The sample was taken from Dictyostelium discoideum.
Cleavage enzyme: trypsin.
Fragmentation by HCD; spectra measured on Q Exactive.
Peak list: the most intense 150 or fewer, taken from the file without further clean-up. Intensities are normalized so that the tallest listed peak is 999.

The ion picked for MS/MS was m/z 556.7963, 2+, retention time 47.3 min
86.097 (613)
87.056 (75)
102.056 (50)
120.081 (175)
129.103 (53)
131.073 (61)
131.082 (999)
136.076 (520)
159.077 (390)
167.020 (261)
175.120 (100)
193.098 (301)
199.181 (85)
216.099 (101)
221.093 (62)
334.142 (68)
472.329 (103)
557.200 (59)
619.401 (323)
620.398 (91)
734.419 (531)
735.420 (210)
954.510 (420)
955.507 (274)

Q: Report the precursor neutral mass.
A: The m/z less the proton mass (1.00728), all multiplied by 2, is 1111.578 Da.

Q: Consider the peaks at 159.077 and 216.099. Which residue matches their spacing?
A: The gap equals 57.022 and corresponds to glycine (G), which has a residue mass of 57.021.

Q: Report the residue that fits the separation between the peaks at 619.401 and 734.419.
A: For a gap of 115.018, the match is aspartate (D), with residue mass 115.027.

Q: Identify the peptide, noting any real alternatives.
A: SAGYDFAIIR
Confidence: confident

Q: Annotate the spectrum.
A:
- 86.10: imm L/I
- 120.08: imm F
- 131.08: a2+
- 136.08: imm Y
- 159.08: b2+
- 175.12: y1+
- 193.10: int(GY-CO)
- 216.10: b3+
- 221.09: int(GY)
- 334.14: int(DFA)
- 472.33: y4+
- 619.40: y5+
- 734.42: y6+
- 735.42: y6+ iso1
- 954.51: y8+
- 955.51: y8+ iso1